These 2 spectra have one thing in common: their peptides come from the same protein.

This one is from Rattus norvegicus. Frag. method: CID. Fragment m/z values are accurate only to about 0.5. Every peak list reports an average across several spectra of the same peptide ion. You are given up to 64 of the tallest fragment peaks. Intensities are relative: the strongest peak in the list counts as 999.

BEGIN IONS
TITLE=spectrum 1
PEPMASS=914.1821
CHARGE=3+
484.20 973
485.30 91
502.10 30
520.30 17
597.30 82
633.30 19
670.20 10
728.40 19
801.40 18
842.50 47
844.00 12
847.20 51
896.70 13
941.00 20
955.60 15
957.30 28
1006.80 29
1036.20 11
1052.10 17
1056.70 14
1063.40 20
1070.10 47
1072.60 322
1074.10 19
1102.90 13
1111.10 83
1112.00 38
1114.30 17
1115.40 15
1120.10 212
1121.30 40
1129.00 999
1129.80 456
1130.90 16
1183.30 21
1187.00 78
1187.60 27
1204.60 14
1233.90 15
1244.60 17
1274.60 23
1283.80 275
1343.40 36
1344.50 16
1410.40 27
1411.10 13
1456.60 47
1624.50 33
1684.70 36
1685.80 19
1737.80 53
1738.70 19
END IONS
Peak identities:
- 484.20: y4
- 597.30: y5
- 842.50: y7
- 1111.10: y20^2
- 847.20: b8
- 1187.60: b11
- 1244.60: b12
- 1343.40: b13
- 1456.60: b14
- 1684.70: b16
- 1006.80: b19^2
- 1072.60: b20^2
- 1129.00: b21^2
- 1283.80: b24^2
- 502.10: b5-H2O
- 1063.40: b20-H2O^2
- 1120.10: b21-H2O^2
- 1274.60: b24-H2O^2
- 485.30: y4 iso1
- 1344.50: b13 iso1
- 1685.80: b16 iso1
Putative IDs:
#1 DFASVLDVNLLGVIEVTLNMLPLVR: 99%

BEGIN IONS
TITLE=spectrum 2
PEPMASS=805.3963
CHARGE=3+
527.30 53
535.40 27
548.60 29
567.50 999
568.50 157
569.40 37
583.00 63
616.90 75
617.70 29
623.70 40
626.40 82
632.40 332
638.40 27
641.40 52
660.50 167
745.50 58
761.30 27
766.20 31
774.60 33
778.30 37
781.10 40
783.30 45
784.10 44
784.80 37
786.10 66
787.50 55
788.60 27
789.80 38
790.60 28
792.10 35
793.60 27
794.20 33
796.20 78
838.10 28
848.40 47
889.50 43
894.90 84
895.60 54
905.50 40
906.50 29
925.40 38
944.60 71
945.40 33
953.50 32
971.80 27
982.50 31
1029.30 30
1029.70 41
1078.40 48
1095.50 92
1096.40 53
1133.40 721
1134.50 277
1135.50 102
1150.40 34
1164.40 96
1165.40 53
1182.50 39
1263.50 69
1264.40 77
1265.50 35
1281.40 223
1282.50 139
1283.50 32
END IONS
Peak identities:
- 848.40: y6
- 1133.40: y9
- 567.50: y9^2
- 660.50: y11^2
- 894.90: y16^2
- 527.30: b5
- 626.40: b6
- 925.40: b9
- 982.50: b10
- 1095.50: b11
- 1182.50: b12
- 1281.40: b13
- 1164.40: b12-H2O
- 632.40: b13-H2O^2
- 1096.40: b11 iso1
- 1134.50: y9 iso1
- 1165.40: b12-H2O iso1
- 1282.50: b13 iso1
Putative IDs:
#1 GLWGLVNNAGISVPMGPNEWM[+15.9949]R: 95%
#2 GLWGLVNNAGISVPM[+15.9949]GPNEWMR: 5%

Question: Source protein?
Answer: Retinol dehydrogenase 7 (Rdh7, P55006).

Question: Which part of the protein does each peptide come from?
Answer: GLWGLVNNAGISVPMGPNEWMR (105-126), DFASVLDVNLLGVIEVTLNMLPLVR (129-153).

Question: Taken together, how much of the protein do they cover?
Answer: They cover 15% of the protein, 47 of its 317 residues.